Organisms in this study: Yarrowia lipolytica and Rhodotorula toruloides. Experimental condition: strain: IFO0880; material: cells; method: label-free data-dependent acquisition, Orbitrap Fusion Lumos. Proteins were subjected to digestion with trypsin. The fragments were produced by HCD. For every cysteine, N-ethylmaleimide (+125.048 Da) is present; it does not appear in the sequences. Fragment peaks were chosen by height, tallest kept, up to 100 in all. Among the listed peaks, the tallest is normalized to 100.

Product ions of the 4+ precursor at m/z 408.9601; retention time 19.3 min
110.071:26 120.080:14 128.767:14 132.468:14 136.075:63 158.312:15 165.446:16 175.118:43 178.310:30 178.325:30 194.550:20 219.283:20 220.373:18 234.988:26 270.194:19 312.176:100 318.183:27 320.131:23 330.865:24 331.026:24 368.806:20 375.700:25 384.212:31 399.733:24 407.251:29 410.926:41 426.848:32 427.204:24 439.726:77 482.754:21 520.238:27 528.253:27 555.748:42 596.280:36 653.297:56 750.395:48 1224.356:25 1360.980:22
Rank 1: LRHVEDQLNTDHR
Confidence: confident
Molecular formula: C67H109N25O23 | Theoretical neutral mass: 1631.8128 Da | Mass error: -0.9 ppm | Intensity explained: 41% | Stretches of unproven order: L1-R2, V4-E5, L8-N9
Annotated peaks:
imm(H) 110.071
y1 175.118
b2 270.194
y2 312.176
b5^2+ 318.183
b6^2+ 375.700
b3 407.251
y3 427.204
b7^2+ 439.726
y4 528.253
y9-NH3^2+ 555.748
b6 750.395